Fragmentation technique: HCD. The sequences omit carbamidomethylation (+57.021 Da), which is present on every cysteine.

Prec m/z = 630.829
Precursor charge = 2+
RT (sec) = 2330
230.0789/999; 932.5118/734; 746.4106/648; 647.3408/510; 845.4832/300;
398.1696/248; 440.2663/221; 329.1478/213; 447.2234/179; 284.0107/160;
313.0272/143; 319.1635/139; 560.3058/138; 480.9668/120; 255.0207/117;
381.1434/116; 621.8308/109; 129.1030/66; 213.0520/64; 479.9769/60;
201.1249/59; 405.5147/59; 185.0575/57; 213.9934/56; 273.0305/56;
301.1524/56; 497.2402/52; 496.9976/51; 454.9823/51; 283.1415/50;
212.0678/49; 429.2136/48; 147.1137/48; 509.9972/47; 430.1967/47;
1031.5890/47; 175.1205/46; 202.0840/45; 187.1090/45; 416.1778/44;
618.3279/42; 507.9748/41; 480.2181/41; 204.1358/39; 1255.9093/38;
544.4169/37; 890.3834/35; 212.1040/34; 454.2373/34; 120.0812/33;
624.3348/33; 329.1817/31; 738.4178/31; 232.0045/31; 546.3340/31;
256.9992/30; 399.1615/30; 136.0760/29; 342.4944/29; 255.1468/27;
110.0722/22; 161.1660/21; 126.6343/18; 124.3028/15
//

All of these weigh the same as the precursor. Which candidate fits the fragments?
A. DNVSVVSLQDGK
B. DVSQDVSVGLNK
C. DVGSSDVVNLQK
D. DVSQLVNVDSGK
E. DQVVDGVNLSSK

A, which is DNVSVVSLQDGK. Ion matches (b and y): 13 for A, 2 for B, 1 for C, 3 for D and 1 for E.

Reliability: 99%
Assignments:
ion	m/z
y1	147.1137
y2	204.1358
y3	319.1635
y4	447.2234
y5	560.3058
y6	647.3408
y7	746.4106
y8	845.4832
y9	932.5118
y10	1031.5890
b2	230.0789
b3	329.1478
b4	416.1778
y1-H2O	129.1030
y2-NH3	187.1090
y4-H2O	429.2136
y4-NH3	430.1967
b2-H2O	212.0678
b2-NH3	213.0520
b4-H2O	398.1696
b5-H2O	497.2402
a2	202.0840
a3	301.1524
precursor-H2O^2+	621.8308
int. SL	201.1249
int. SLQ	329.1817